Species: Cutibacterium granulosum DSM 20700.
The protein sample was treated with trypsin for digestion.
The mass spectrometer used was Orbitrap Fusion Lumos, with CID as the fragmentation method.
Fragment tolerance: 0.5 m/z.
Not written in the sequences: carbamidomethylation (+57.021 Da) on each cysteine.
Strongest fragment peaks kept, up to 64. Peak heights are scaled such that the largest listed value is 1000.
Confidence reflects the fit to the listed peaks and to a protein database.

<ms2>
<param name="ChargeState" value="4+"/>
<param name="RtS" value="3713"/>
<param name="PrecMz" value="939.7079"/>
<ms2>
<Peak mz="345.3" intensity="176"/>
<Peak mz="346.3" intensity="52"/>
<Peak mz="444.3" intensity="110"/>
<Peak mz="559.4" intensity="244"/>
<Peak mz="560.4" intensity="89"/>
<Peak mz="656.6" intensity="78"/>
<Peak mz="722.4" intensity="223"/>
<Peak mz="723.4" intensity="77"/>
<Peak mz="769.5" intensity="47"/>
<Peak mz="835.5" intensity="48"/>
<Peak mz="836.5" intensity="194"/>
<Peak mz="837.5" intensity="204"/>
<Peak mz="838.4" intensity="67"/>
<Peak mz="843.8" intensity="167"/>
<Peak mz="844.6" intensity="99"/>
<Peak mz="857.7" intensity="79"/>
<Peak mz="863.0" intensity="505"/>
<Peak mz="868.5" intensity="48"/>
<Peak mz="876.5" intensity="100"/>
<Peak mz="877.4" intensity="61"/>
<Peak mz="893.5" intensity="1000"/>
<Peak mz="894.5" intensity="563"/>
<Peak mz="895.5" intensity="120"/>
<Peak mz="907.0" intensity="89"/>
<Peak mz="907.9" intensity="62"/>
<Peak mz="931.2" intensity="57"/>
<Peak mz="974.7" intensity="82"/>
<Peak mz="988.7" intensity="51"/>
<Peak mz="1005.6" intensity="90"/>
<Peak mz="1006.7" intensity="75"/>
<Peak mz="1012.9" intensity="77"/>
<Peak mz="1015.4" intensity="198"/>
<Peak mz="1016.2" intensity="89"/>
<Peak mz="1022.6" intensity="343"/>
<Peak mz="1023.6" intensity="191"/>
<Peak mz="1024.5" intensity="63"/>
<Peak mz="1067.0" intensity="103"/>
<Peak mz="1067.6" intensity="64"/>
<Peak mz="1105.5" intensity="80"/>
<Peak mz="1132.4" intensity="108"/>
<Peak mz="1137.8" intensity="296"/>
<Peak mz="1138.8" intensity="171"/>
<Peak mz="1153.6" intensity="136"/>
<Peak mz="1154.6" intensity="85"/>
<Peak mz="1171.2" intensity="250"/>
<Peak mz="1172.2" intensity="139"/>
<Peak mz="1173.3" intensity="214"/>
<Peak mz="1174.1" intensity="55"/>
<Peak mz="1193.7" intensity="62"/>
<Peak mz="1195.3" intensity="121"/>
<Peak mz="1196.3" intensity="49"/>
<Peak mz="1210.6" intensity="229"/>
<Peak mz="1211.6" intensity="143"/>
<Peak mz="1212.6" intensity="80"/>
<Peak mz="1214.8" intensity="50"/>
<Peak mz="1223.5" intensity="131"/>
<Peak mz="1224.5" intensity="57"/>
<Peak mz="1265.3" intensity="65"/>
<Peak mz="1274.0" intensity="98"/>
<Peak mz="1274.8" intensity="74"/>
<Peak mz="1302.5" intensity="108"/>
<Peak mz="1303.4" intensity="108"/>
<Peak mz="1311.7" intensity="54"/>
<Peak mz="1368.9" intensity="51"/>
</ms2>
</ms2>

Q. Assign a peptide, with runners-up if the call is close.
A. TLDEYFPNKVHQQIVSEPFATTGMEGNYDVVAR (prob. 0.99)

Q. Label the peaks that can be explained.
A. 345.3 [y3] | 444.3 [y4] | 559.4 [y5] | 560.4 [y5 13C] | 656.6 [y12(2+)] | 722.4 [y6] | 723.4 [y6 13C] | 769.5 [b6] | 836.5 [y7] | 857.7 [b14(2+)] | 876.5 [y8-17] | 877.4 [y8-17 13C] | 893.5 [y8] | 894.5 [y8 13C] | 907.0 [b15(2+)] | 1015.4 [b17(2+)] | 1022.6 [y9] | 1023.6 [y9 13C] | 1153.6 [y10] | 1154.6 [y10 13C] | 1171.2 [b31(3+)] | 1210.6 [y11] | 1211.6 [y11 13C] | 1223.5 [b21(2+)] | 1274.0 [b22(2+)] | 1302.5 [b23(2+)] | 1311.7 [y12]

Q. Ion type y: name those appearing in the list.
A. y3, y4, y5, y6, y7, y8, y9, y10, y11 and y12.

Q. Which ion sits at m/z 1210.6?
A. Identity of m/z 1210.6: y11 - the last 11 residues (GMEGNYDVVAR), charge 1+.